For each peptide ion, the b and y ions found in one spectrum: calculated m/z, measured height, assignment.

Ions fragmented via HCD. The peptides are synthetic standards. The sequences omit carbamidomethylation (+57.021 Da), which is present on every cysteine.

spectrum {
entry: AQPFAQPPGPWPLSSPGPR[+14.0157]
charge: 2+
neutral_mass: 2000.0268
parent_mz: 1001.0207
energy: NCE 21
|m/z|norm. int.|assignment|
|:---|:---|:---|
|200.103|2|b2|
|440.262|5|y4|
|444.224|30|b4|
|515.261|15|b5|
|527.294|2|y5|
|614.326|2|y6|
|643.320|95|b6|
|679.864|90|y13^2|
|740.373|9|b7|
|743.894|8|y14^2|
|779.412|2|y15^2|
|824.462|7|y8|
|894.447|2|b9|
|901.473|83|y17^2|
|1107.595|3|y10|
|1164.616|3|y11|
|1177.579|3|b11|
|1261.669|10|y12|
|1358.722|100|y13|
|1486.780|6|y14|
|1557.817|2|y15|
|1561.780|2|b15|
}

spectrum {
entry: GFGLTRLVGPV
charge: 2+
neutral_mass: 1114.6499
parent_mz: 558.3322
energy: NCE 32
|m/z|norm. int.|assignment|
|:---|:---|:---|
|205.097|18|b2|
|215.139|55|y2|
|262.119|30|b3|
|272.160|45|y3|
|371.229|3|y4|
|375.203|1|b4|
|499.793|2|b10^2|
|632.352|12|b6|
|640.414|21|y6|
|741.462|71|y7|
|745.436|15|b7|
|844.504|56|b8|
|854.546|14|y8|
|901.525|43|b9|
|911.567|100|y9|
}

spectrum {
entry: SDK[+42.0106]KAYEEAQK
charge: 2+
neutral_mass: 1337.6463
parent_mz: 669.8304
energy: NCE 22
|m/z|norm. int.|assignment|
|:---|:---|:---|
|147.113|9|y1|
|275.171|3|y2|
|346.208|7|y3|
|373.172|17|b3|
|475.251|9|y4|
|501.267|4|b4|
|532.748|2|b9^2|
|568.801|100|y9^2|
|572.304|8|b5|
|596.778|3|b10^2|
|604.294|6|y5|
|767.357|10|y6|
|838.394|20|y7|
|864.410|9|b7|
|966.489|12|y8|
|993.452|3|b8|
|1192.548|7|b10|
}

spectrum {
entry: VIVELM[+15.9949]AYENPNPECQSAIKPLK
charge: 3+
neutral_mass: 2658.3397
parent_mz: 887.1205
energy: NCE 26
|m/z|norm. int.|assignment|
|:---|:---|:---|
|147.113|7|y1|
|213.160|100|b2|
|312.228|38|b3|
|357.250|45|y3|
|441.271|52|b4|
|485.345|28|y4|
|554.355|17|b5|
|598.429|10|y5|
|635.845|55|y11^2|
|669.466|7|y6|
|692.866|7|y12^2|
|701.390|21|b6|
|741.393|69|y13^2|
|756.498|7|y7|
|772.427|14|b7|
|798.414|38|y14^2|
|862.935|28|y15^2|
|935.491|10|b8|
|944.467|52|y16^2|
|979.986|76|y17^2|
|1044.587|14|y9|
|1053.503|86|y18^2|
|1064.533|7|b9|
|1110.045|66|y19^2|
|1174.567|72|y20^2|
|1178.576|14|b10|
|1224.101|66|y21^2|
|1270.682|41|y11|
|1280.643|3|y22^2|
|1384.725|7|y12|
|1481.778|28|y13|
|1595.821|10|y14|
}